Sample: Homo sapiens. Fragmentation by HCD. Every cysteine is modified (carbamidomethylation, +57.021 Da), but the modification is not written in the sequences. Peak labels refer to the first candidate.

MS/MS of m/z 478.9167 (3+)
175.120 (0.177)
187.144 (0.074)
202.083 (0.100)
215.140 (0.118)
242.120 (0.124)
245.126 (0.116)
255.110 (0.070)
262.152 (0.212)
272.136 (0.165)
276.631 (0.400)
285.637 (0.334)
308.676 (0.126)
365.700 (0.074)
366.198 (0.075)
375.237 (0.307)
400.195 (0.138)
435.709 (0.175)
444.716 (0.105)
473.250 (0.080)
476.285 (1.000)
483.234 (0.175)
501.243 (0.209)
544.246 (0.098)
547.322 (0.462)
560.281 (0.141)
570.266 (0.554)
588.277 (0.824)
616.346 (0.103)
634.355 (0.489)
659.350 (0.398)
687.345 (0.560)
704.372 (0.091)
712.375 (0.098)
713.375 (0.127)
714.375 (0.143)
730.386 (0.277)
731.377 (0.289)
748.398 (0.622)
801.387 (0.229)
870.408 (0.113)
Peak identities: 175.12 [y1], 262.15 [y2], 375.24 [y3], 476.29 [y4], 547.32 [y5], 634.36 [y6], 748.40 [y7], 272.14 [b2], 400.20 [b3], 501.24 [b4], 588.28 [b5], 687.35 [b6], 801.39 [b7], 444.72 [b8^2], 245.13 [y2-NH3], 616.35 [y6-H2O], 308.68 [y6-H2O^2], 730.39 [y7-H2O], 731.38 [y7-NH3], 365.70 [y7-H2O^2], 255.11 [b2-NH3], 483.23 [b4-H2O], 242.12 [b4-H2O^2], 570.27 [b5-H2O], 285.64 [b5-H2O^2], 870.41 [b8-H2O], 435.71 [b8-H2O^2], 473.25 [a4], 560.28 [a5], 659.35 [a6], 187.14 [int. TL-CO], 202.08 [int. NS], 215.14 [int. TL]
Suggested sequence: RDQTSVNSATLSR
Confidence: 0.99
Mods: none
Calculated monoisotopic mass: 1433.7223 Da
Share of listed intensity explained: 90%
Bond coverage: 11 of 12
Residues the ladder does not order: R1-D2